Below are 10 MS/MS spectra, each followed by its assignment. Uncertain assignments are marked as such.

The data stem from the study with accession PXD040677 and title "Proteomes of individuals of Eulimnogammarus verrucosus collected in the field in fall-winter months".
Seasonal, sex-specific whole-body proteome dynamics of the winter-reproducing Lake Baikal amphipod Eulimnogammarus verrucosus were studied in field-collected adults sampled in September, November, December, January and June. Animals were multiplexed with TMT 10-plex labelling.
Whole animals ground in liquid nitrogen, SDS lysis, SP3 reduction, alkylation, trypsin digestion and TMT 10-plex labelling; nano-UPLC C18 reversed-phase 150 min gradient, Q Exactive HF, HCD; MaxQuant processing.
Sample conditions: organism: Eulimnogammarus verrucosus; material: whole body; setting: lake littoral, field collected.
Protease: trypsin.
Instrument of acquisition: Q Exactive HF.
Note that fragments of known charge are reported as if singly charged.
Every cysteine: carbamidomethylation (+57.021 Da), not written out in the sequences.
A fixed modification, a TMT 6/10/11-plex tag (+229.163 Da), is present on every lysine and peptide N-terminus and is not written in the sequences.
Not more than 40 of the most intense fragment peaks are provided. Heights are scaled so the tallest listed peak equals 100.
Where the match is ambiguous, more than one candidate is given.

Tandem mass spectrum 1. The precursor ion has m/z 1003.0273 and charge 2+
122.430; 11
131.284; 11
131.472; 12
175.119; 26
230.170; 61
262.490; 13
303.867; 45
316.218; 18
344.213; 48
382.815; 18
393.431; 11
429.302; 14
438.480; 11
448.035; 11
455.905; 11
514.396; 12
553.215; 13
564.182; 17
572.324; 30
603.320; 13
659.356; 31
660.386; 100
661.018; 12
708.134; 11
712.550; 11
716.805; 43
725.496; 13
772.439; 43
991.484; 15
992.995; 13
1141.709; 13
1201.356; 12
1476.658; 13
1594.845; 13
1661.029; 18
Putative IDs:
1. NIDSIIEESDGIMIAR (highly likely)
Calculated monoisotopic mass: 2004.0400 Da
Share of listed intensity explained: 50%
Assigned peaks: 175.12 y1 | 230.17 intact tag | 316.22 a1 | 344.21 b1 | 429.30 a2 | 572.32 b3 | 659.36 b4 | 660.39 y6 | 772.44 b5 | 991.48 y9

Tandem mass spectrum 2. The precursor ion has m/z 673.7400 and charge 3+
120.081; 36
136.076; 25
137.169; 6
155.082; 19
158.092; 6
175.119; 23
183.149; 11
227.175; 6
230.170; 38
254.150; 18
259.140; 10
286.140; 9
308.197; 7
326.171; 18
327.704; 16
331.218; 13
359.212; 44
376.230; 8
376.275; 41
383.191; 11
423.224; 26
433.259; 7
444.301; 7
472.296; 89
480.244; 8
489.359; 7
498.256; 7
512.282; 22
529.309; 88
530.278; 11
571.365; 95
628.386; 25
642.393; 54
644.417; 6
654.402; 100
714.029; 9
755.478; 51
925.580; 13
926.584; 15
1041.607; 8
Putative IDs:
1. ELVTPPLDGLILPGVTR (almost certain)
Calculated monoisotopic mass: 2018.1979 Da
Share of listed intensity explained: 78%
Assigned peaks: 155.08 int PG | 158.09 y1-NH3 | 175.12 y1 | 227.18 int LI | 230.17 intact tag | 254.15 int PGV | 259.14 y2-NH3 | 286.14 int LDG | 308.20 int PPL | 326.17 int PLD | 331.22 a1 | 359.21 b1 | 383.19 int PLDG | 423.22 int PPLD | 444.30 a2 | 472.30 b2 | 480.24 int PPLDG | 512.28 y5-NH3 | 529.31 y5 | 571.37 b3 | 642.39 y6 | 654.40 b4-H2O | 755.48 y7 | 925.58 y9 | 926.58 y9 isotope

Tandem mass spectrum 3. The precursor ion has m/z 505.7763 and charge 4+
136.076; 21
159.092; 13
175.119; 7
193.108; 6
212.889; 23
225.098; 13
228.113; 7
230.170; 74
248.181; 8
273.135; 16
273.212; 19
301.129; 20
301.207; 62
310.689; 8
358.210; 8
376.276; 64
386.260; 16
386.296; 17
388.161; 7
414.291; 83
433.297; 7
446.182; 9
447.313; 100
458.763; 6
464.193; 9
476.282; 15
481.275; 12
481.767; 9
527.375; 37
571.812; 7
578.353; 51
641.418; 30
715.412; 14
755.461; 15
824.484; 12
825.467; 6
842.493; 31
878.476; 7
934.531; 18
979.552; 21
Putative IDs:
1. ALLNNSHYYHMAK (almost certain)
Calculated monoisotopic mass: 2019.0766 Da
Share of listed intensity explained: 84%
Assigned peaks: 136.08 immonium Y | 225.10 int SH | 230.17 intact tag | 273.14 int HY-CO | 273.21 a1 | 301.13 int HY | 301.21 b1 | 358.21 y4++ | 376.28 y1 | 386.30 a2 | 388.16 int SHY | 414.29 b2 | 447.31 y2 | 464.19 int HYY | 481.28 b7-H2O++ | 481.77 b7-NH3++ | 527.38 b3 | 571.81 b8++ | 578.35 y3 | 641.42 b4 | 715.41 y4 | 755.46 b5 | 824.48 b6-H2O | 825.47 b6-NH3 | 842.49 b6 | 878.48 y5 | 979.55 b7

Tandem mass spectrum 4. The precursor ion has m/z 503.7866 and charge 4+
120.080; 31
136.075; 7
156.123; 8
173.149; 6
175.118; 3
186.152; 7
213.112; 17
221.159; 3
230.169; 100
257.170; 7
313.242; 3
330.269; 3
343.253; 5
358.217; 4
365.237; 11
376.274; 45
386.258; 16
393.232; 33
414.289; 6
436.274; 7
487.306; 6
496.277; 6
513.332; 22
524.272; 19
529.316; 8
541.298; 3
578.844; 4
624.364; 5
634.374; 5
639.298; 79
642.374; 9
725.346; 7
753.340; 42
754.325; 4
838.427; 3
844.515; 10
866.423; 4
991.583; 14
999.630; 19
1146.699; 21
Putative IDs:
1. YMDNIFKEHK (almost certain)
Calculated monoisotopic mass: 2011.1170 Da
Share of listed intensity explained: 78%
Assigned peaks: 120.08 immonium F | 136.08 immonium Y | 230.17 intact tag | 257.17 y2++ | 365.24 a1 | 376.27 y1 | 393.23 b1 | 487.31 int KE | 496.28 a2 | 513.33 y2 | 524.27 b2 | 624.36 y3-H2O | 634.37 int FKE | 639.30 b3 | 642.37 y3 | 725.35 a4 | 753.34 b4 | 838.43 a5 | 866.42 b5 | 999.63 y4 | 1146.70 y5

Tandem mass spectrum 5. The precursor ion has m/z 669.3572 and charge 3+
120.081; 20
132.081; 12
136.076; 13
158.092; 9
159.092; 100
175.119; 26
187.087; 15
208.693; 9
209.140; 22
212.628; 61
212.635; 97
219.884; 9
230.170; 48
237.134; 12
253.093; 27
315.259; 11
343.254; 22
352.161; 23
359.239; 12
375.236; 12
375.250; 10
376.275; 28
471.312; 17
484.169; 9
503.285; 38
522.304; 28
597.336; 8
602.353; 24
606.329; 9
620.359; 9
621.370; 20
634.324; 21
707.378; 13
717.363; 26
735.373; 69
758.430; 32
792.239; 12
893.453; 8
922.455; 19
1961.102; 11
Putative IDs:
1. LCMTWLVDHVYAIR (almost certain)
Calculated monoisotopic mass: 2005.0480 Da
Share of listed intensity explained: 60%
Assigned peaks: 136.08 immonium Y | 158.09 y1-NH3 | 159.09 immonium W | 175.12 y1 | 209.14 int HV-CO | 230.17 intact tag | 237.13 int HV | 253.09 int DH | 315.26 a1 | 343.25 b1 | 352.16 int VDH | 359.24 y3 | 503.29 b2 | 522.30 y4 | 606.33 a3 | 621.37 y5 | 634.32 b3 | 707.38 a4 | 717.36 b4-H2O | 735.37 b4 | 758.43 y6

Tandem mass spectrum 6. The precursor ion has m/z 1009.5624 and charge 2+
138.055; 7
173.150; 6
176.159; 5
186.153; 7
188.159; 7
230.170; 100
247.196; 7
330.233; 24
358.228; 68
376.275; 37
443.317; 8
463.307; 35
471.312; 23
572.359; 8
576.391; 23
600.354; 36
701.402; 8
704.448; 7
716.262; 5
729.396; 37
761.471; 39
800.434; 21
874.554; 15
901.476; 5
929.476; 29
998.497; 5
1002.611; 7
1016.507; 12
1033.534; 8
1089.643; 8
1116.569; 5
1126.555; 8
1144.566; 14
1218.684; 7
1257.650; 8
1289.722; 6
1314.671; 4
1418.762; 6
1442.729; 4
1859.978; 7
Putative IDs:
1. QLEEAESQIGQLSK (almost certain)
Calculated monoisotopic mass: 2017.1097 Da
Share of listed intensity explained: 91%
Assigned peaks: 230.17 intact tag | 330.23 a1 | 358.23 b1 | 376.28 y1 | 443.32 a2 | 463.31 y2 | 471.31 b2 | 572.36 a3 | 576.39 y3 | 600.35 b3 | 701.40 a4 | 704.45 y4 | 729.40 b4 | 761.47 y5 | 800.43 b5 | 874.55 y6 | 901.48 a6 | 929.48 b6 | 998.50 b7-H2O | 1002.61 y7 | 1016.51 b7 | 1089.64 y8 | 1116.57 a8 | 1126.56 b8-H2O | 1144.57 b8 | 1218.68 y9 | 1257.65 b9 | 1289.72 y10 | 1314.67 b10 | 1418.76 y11 | 1442.73 b11

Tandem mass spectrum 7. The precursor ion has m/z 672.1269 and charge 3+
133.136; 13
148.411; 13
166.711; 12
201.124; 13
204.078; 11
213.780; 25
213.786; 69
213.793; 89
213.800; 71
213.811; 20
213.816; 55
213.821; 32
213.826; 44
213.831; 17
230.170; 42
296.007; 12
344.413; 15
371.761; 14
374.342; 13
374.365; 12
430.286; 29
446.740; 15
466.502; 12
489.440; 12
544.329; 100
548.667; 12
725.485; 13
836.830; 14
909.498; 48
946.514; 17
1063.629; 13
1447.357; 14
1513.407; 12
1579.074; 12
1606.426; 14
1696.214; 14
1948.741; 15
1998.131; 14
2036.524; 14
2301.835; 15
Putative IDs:
1. SIVKPKKAAR (about even)
Assigned peaks: 230.17 intact tag | 430.29 b2

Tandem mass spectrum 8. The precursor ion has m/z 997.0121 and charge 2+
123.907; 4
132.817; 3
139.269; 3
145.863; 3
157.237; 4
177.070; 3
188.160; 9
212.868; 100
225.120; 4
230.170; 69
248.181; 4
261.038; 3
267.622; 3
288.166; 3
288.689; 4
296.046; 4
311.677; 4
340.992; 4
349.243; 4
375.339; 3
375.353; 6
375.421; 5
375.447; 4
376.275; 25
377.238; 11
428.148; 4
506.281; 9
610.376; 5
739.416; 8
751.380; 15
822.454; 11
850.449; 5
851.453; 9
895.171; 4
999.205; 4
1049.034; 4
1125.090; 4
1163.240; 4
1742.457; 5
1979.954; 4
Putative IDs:
1. FETSGVICM(ox)EAFK (highly likely)
Calculated monoisotopic mass: 1992.0102 Da
Share of listed intensity explained: 39%
Assigned peaks: 230.17 intact tag | 349.24 a1 | 376.28 y1 | 377.24 b1 | 506.28 b2 | 751.38 b5 | 822.45 a6 | 850.45 b6

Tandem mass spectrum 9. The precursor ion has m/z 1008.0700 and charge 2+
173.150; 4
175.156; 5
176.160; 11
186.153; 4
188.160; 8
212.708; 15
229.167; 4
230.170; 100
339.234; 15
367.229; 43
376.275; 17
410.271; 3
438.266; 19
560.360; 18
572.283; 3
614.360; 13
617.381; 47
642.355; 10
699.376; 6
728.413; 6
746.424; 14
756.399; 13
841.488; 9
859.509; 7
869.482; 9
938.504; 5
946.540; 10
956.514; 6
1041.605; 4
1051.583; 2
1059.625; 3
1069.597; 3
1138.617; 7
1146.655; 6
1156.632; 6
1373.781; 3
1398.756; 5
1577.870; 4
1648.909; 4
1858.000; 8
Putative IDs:
1. HHLVTETLSSSFAK (about even)
Assigned peaks: 230.17 intact tag | 339.23 a1 | 367.23 b1 | 376.28 y1 | 617.38 b3 | 946.54 b6 | 1051.58 y8-H2O | 1069.60 y8 | 1398.76 y11 | 1648.91 y13

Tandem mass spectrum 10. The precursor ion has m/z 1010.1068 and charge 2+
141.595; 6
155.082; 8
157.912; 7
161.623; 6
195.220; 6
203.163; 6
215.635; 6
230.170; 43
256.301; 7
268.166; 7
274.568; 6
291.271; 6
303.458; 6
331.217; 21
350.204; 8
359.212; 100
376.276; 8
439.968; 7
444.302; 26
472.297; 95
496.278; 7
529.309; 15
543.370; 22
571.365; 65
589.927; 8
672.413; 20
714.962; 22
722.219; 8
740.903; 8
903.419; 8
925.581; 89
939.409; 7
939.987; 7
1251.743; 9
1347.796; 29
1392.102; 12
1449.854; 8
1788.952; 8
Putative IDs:
1. ELVTPPLDGLILPGVTR (highly likely)
Calculated monoisotopic mass: 2018.1979 Da
Share of listed intensity explained: 74%
Assigned peaks: 155.08 int PG | 230.17 intact tag | 268.17 int LPG | 331.22 a1 | 359.21 b1 | 444.30 a2 | 472.30 b2 | 496.28 int PLDGL | 529.31 y5 | 543.37 a3 | 571.37 b3 | 672.41 b4 | 925.58 y9 | 1347.80 y13